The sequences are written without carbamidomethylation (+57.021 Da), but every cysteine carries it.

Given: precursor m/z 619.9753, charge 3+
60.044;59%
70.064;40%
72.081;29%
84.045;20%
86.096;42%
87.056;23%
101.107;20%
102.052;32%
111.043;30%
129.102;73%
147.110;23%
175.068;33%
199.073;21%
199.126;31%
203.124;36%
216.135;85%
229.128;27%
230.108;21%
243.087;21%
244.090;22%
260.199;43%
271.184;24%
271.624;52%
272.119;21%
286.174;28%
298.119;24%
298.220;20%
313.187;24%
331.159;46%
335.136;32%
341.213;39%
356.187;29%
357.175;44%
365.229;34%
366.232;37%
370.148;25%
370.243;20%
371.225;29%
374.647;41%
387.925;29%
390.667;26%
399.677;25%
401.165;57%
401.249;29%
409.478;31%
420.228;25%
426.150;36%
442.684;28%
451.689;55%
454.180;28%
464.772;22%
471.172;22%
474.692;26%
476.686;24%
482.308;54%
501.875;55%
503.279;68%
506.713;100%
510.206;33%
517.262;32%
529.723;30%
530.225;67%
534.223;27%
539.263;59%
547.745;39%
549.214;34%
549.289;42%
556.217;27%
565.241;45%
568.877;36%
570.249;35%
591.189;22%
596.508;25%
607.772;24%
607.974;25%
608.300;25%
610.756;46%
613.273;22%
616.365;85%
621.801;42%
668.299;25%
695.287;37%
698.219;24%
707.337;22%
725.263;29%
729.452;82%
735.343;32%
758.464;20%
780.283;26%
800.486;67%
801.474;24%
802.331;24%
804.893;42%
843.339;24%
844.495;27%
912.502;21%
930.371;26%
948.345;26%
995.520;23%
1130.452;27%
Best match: SKDPNDGSEQALLNELK, probability 99%
Mods: none
Elemental formula: C77H128N22O31
Monoisotopic mass: 1856.9116 Da
Error: -4.0 ppm
Intensity explained: 33%
Residues whose order the peaks leave open: S1-K2, P4-S8, L16-K17
Identified fragments: 60.044 a1 | 70.064 immonium P | 84.045 immonium E-H2O | 86.096 immonium L/I | 87.056 immonium N | 101.107 immonium K | 129.102 y1-H2O | 216.135 b2 | 260.199 y2 | 313.187 internal-QAL | 331.159 b3 | 357.175 internal-LNE | 365.229 y6++ | 371.225 y3-H2O | 401.165 b8++ | 464.772 y8++ | 503.279 y4 | 529.723 b10++ | 565.241 b11++ | 613.273 b12-NH3++ | 616.365 y5 | 707.337 y13-NH3++ | 729.452 y6 | 735.343 b14++ | 800.486 y7 | 930.371 b9

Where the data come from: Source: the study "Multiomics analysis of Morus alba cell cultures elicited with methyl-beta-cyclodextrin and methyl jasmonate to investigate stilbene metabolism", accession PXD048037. The biological source of the sample is Morus alba. The sample: material: suspension culture cells; extract: total protein, phenol extraction, tryptic digest; time: 24 h. Peptides were generated by digestion with trypsin. Which instrument and fragmentation? 6550 iFunnel Q-TOF LC/MS and CID.